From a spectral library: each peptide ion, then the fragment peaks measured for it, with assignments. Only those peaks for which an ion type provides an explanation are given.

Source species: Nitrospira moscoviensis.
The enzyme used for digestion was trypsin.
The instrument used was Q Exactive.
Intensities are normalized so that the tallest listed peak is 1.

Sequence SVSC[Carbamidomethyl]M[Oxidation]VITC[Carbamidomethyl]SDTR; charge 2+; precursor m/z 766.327
159.112 / 0.68 a2
175.119 / 0.30 y1
187.107 / 0.38 b2
248.069 / 0.30 internal-SC[Carbamidomethyl]
276.166 / 0.81 y2
395.106 / 0.23 internal-SC[Carbamidomethyl]M[Oxidation]
494.172 / 0.30 internal-VSC[Carbamidomethyl]M[Oxidation]
638.249 / 0.35 y5
739.301 / 1.00 y6
852.384 / 0.92 y7
951.446 / 0.69 y8
1194.512 / 0.23 y10-CH4SO
Estimated confidence: high, 99%

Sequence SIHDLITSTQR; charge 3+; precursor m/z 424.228
88.039 / 0.06 imm(D)
101.071 / 0.08 imm(Q)
110.071 / 0.59 imm(H)
112.087 / 0.05 imm(R-NH3)
158.092 / 0.06 y1-NH3
161.091 / 0.14 internal-TS-CO
171.076 / 0.07 internal-TS-H2O
173.128 / 0.44 a2
175.118 / 0.51 y1
189.086 / 0.09 internal-TS
193.610 / 0.03 y3-H2O++
201.123 / 0.08 b2
202.615 / 0.03 y3++
212.102 / 0.04 internal-TQ-H2O
215.138 / 0.03 internal-IT
227.106 / 0.06 b4++
229.118 / 0.03 internal-DL
230.112 / 0.08 internal-TQ
237.126 / 0.04 y4-H2O++
251.150 / 0.05 internal-IH
253.092 / 0.76 internal-HD
283.650 / 0.03 b5++
286.149 / 0.18 y2-NH3
303.175 / 0.21 y2
320.171 / 0.12 b3-H2O
338.180 / 0.21 b3
366.174 / 0.28 internal-IHD
386.213 / 0.04 y3-H2O
387.195 / 0.07 y3-NH3
404.223 / 0.41 y3
435.196 / 0.07 b4-H2O
453.207 / 1.00 b4
473.242 / 0.07 y4-H2O
474.229 / 0.07 y4-NH3
479.256 / 0.07 internal-IHDL
491.255 / 0.90 y4
538.295 / 0.19 a5
548.277 / 0.20 b5-H2O
566.291 / 0.56 b5
574.290 / 0.07 y5-H2O
592.302 / 0.87 y5
687.372 / 0.03 y6-H2O
800.454 / 0.04 y7-H2O
Estimated confidence: high, 99%

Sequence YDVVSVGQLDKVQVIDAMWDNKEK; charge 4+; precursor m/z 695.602
199.144 / 0.13 internal-VV
201.121 / 0.04 internal-LD-CO
215.101 / 0.16 internal-DV
228.133 / 0.10 internal-VQ
229.117 / 0.08 internal-LD
243.143 / 0.06 internal-NK
244.127 / 0.06 internal-DK
251.102 / 0.45 a2
258.143 / 0.08 y2-H2O
268.163 / 0.13 internal-VVS-H2O
276.152 / 0.05 y2
279.096 / 1.00 b2
285.153 / 0.04 internal-VGQ
286.175 / 0.04 internal-VVS
299.170 / 0.06 internal-GQL
302.112 / 0.04 internal-WD
350.171 / 0.04 a3
357.212 / 0.03 internal-LDK
372.188 / 0.04 internal-NKE
378.165 / 0.31 b3
401.200 / 0.03 y6-H2O++
404.247 / 0.06 y3
410.202 / 0.04 y6++
501.270 / 0.04 y4-NH3
511.241 / 0.07 y8++
518.291 / 0.21 y4
544.248 / 0.04 internal-WDNK
625.293 / 0.03 y10++
633.315 / 0.16 y5
802.369 / 0.04 y6-NH3
819.394 / 0.41 y6
852.448 / 0.04 y14++
950.434 / 0.17 y7
966.503 / 0.06 y16++
1021.467 / 0.29 y8
1059.036 / 0.14 y18++
1119.476 / 0.06 y9-NH3
1136.500 / 0.39 y9
1152.077 / 0.08 y20++
1249.584 / 0.17 y10
1348.644 / 0.08 y11
1459.670 / 0.08 y12-NH3
1476.694 / 0.08 y12
1575.766 / 0.06 y13
Estimated confidence: high, 99%

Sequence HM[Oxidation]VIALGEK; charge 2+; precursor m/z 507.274
72.081 / 0.14 imm(V)
84.081 / 0.13 imm(K-NH3)
86.096 / 0.26 imm(L/I)
102.055 / 0.11 imm(E)
110.071 / 1.00 imm(H)
129.102 / 0.28 y1-H2O
130.086 / 0.15 y1-NH3
147.112 / 0.19 y1
221.103 / 0.13 b2-CH4SO
258.143 / 0.07 y2-H2O
285.099 / 0.06 b2
333.175 / 0.05 y3
475.274 / 0.09 precursor-CH4SO++
499.289 / 0.09 y5-H2O
517.301 / 0.07 y5
729.456 / 0.05 y7
812.480 / 0.09 y8-CH4SO
Estimated confidence: high, 98%

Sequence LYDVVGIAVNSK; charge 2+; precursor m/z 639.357
129.102 / 0.37 y1-H2O
130.086 / 0.06 y1-NH3
136.075 / 1.00 imm(Y)
143.118 / 0.09 internal-GI-CO
147.112 / 0.13 y1
171.112 / 0.14 internal-GI
171.148 / 0.04 internal-VV-CO
185.128 / 0.05 internal-IA
186.123 / 0.05 internal-VN-CO
187.107 / 0.13 internal-DV-CO
199.144 / 0.05 internal-VV
214.117 / 0.08 internal-VN
215.102 / 0.06 internal-DV
234.143 / 0.16 y2
242.149 / 0.15 internal-GIA
249.158 / 0.73 a2
259.143 / 0.03 b2-H2O
270.178 / 0.05 internal-VGI
277.154 / 0.21 b2
279.096 / 0.13 internal-YD
285.155 / 0.08 internal-AVN
314.170 / 0.05 internal-DVV
331.160 / 0.11 y3-NH3
341.216 / 0.12 internal-VGIA
348.187 / 0.32 y3
371.190 / 0.07 internal-DVVG
372.189 / 0.05 internal-AVNS
378.164 / 0.09 internal-YDV
392.179 / 0.69 b3
447.253 / 0.16 y4
463.253 / 0.06 a4
491.248 / 0.05 b4
518.291 / 0.27 y5
631.378 / 0.08 y6
671.368 / 0.04 y7-NH3
688.398 / 0.46 y7
787.463 / 0.22 y8
886.529 / 0.06 y9
Estimated confidence: high, 99%

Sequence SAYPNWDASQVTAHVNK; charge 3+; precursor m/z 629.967
130.085 / 0.03 y1-NH3
131.081 / 0.13 y2++
136.075 / 1.00 imm(Y)
147.112 / 0.04 y1
159.075 / 0.10 b2
159.090 / 0.05 imm(W)
184.107 / 0.05 internal-PN-CO
187.070 / 0.01 internal-DA
201.122 / 0.01 internal-VT
209.103 / 0.01 internal-AH
209.138 / 0.03 internal-HV-CO
212.102 / 0.25 internal-PN
216.097 / 0.02 internal-SQ
233.128 / 0.02 internal-YP-CO
237.133 / 0.04 internal-HV
244.128 / 0.02 y2-NH3
261.125 / 0.02 internal-YP
261.154 / 0.10 y2
273.133 / 0.05 internal-NW-CO
301.128 / 0.04 internal-NW
302.111 / 0.01 internal-WD
308.171 / 0.02 internal-AHV
310.149 / 0.06 internal-TAH
322.139 / 0.02 b3
335.186 / 0.01 y6++
360.223 / 0.06 y3
375.165 / 0.01 internal-YPN
398.180 / 0.05 internal-PNW
409.218 / 0.04 internal-VTAH
416.154 / 0.02 internal-NWD
440.234 / 0.01 y8-NH3++
480.253 / 0.01 y4-NH3
492.263 / 0.01 y9++
497.281 / 0.09 y4
513.206 / 0.08 internal-PNWD
568.317 / 0.07 y5
584.245 / 0.03 internal-PNWDA
652.344 / 0.01 y6-NH3
669.364 / 0.14 y6
669.824 / 0.01 y12-NH3++
678.338 / 0.02 y12++
751.408 / 0.01 y7-NH3
768.433 / 0.06 y7
783.882 / 0.02 y14++
879.468 / 0.03 y8-NH3
896.492 / 0.02 y8
966.496 / 0.01 y9-NH3
983.522 / 0.06 y9
1054.562 / 0.05 y10
1152.562 / 0.01 y11-NH3
1169.581 / 0.05 y11
1355.664 / 0.04 y12
Estimated confidence: high, 99%